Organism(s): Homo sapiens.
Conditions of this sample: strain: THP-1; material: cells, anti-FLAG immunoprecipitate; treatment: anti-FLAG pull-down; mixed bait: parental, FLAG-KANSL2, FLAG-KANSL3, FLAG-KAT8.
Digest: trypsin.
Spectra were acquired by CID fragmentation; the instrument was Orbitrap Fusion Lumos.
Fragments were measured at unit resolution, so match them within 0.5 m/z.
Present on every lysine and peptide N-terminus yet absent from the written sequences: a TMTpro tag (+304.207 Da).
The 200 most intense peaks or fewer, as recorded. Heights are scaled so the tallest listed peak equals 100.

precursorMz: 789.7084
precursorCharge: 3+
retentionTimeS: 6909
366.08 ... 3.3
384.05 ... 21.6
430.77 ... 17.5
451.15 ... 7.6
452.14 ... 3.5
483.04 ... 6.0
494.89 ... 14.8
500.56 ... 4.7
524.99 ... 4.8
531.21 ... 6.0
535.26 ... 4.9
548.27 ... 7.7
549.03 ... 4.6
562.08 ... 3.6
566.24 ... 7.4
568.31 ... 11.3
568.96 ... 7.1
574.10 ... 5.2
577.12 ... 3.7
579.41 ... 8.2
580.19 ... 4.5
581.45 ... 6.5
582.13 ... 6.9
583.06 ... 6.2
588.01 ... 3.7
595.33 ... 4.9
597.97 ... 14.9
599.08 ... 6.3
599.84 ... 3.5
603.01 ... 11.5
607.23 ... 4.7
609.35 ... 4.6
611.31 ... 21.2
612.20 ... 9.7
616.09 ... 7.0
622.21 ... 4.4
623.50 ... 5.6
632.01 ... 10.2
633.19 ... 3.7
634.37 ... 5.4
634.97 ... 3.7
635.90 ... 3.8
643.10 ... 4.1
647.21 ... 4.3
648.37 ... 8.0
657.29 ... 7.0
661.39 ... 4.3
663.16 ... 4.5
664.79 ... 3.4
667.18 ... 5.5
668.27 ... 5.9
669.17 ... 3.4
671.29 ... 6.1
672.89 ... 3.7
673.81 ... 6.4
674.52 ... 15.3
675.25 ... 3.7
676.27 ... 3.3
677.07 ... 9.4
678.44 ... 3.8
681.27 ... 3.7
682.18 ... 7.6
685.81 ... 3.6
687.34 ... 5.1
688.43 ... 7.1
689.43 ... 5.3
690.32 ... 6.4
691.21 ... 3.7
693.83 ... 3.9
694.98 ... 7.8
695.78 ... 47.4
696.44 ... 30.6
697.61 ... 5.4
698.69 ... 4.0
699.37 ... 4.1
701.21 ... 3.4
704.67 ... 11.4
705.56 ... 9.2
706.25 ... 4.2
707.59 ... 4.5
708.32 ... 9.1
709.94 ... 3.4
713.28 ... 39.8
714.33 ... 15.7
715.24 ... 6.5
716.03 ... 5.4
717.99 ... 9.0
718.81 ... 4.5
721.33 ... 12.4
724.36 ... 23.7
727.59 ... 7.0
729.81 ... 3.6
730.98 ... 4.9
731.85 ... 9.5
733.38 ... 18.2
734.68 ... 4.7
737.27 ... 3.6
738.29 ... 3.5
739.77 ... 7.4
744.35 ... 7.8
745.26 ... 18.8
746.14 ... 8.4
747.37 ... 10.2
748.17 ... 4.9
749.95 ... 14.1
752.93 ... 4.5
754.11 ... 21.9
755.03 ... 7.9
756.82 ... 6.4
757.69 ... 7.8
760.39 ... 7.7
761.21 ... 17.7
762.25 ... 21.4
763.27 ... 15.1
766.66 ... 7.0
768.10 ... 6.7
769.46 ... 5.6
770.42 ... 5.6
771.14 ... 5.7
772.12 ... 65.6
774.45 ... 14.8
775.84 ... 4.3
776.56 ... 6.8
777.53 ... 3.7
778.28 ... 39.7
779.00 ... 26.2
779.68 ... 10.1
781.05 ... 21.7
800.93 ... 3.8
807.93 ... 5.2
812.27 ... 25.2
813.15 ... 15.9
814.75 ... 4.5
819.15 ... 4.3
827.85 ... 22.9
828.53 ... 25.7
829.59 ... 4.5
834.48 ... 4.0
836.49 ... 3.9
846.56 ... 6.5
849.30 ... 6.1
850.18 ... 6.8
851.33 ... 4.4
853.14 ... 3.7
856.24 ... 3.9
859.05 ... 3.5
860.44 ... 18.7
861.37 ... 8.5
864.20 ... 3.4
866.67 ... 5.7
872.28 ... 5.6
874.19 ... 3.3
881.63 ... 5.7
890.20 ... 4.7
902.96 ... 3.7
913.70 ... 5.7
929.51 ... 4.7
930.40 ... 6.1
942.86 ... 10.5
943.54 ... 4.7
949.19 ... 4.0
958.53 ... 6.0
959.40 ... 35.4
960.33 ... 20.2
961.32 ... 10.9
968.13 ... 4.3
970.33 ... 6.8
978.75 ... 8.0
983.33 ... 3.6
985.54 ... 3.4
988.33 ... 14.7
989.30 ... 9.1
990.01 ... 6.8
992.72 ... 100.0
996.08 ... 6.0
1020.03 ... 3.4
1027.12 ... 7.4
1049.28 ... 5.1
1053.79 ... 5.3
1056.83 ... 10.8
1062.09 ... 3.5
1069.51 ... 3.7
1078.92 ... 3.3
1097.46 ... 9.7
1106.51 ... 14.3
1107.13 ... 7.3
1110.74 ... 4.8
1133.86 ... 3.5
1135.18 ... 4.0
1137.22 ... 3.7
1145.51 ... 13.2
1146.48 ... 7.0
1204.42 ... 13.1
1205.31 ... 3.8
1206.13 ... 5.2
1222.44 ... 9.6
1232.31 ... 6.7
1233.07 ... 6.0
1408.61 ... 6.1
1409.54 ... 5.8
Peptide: DDPEVQFSWFVDDVEVH
Assignment confidence: confident, 99%
Formula: C102[13C]7H152N22[15N]2O35
Calculated monoisotopic mass: 2366.1027 Da
Intensity explained: 30%
Bond coverage: 12 of 16
Fragment assignments:
- 384.05: y3
- 535.26: b2
- 695.78: b9-H2O++
- 704.67: b9++
- 713.28: y6
- 714.33: y6 iso1
- 761.21: b4
- 778.28: b10++
- 812.27: y7
- 813.15: y7 iso1
- 827.85: b11++
- 860.44: b5
- 861.37: b5 iso1
- 942.86: b13++
- 959.40: y8
- 960.33: y8 iso1
- 988.33: b6
- 989.30: b6 iso1
- 992.72: b14++
- 1056.83: b15++
- 1097.46: b16-H2O++
- 1106.51: b16++
- 1145.51: y9
- 1146.48: y9 iso1
- 1222.44: b8
- 1408.61: b9
- 1409.54: b9 iso1